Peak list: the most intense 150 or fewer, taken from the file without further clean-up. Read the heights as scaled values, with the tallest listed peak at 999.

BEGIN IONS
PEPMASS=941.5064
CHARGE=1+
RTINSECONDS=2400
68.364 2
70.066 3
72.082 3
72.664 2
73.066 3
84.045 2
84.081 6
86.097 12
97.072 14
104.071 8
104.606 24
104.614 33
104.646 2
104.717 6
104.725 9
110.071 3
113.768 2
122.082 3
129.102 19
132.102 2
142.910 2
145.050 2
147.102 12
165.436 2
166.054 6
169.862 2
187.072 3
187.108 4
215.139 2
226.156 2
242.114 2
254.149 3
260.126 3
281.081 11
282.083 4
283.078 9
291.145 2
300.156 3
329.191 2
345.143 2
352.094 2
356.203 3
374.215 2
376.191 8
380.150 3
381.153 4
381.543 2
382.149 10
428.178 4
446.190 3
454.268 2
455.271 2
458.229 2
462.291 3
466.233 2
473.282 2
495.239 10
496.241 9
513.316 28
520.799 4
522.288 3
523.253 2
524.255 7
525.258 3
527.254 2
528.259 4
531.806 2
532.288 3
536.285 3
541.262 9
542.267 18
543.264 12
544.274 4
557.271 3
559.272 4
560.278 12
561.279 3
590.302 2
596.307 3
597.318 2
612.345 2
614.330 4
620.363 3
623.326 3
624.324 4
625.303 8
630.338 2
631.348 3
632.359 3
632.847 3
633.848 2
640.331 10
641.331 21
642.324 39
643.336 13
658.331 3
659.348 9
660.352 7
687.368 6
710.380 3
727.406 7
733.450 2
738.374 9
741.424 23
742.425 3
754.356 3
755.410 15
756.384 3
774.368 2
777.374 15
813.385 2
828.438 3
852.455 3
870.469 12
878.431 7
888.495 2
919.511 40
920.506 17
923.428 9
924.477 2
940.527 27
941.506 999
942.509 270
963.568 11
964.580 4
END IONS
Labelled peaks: 187.11 (y(2)) | 513.32 (y(5)) | 741.42 (y(7)) | 870.47 (y(8)) | 300.16 (b(3)) | 642.32 (b(6)) | 755.41 (b(7)) | 852.46 (b(8)) | 625.30 (b(6)-NH3) | 738.37 (b(7)-NH3) | 614.33 (a(6)) | 727.41 (a(7)) | 924.48 (p-NH3) | 941.51 (p) | 70.07 (Imm-P) | 72.08 (Imm-V) | 84.05 (Imm-E-H2O) | 86.10 (Imm-L/I) | 742.43 (y(7)+i) | 942.51 (p+i)
Top candidate: AEVEGRLPA (very strong)
Modifications: none; Formula: C40H68N12O14; Error: +1.4 ppm; Explained intensity: 70%; Cleavages seen: 7 of 8; Protein match: Formin-binding protein 1 (FNBP1, Q96RU3); Location: 480-488; Measured neutral mass: 940.499 Da; Residues the ladder does not order: G5-R6

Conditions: The biological material was derived from Homo sapiens. Sample conditions: strain: HMy2.C1R transfected with HLA-B*40:02; material: B lymphoblastoid cells; extract: HLA class I-bound peptides (W6/32 immunoaffinity, acid elution). No protease step here; the peptides were measured undigested. The instrument in this experiment was Q Exactive; ions were fragmented by HCD.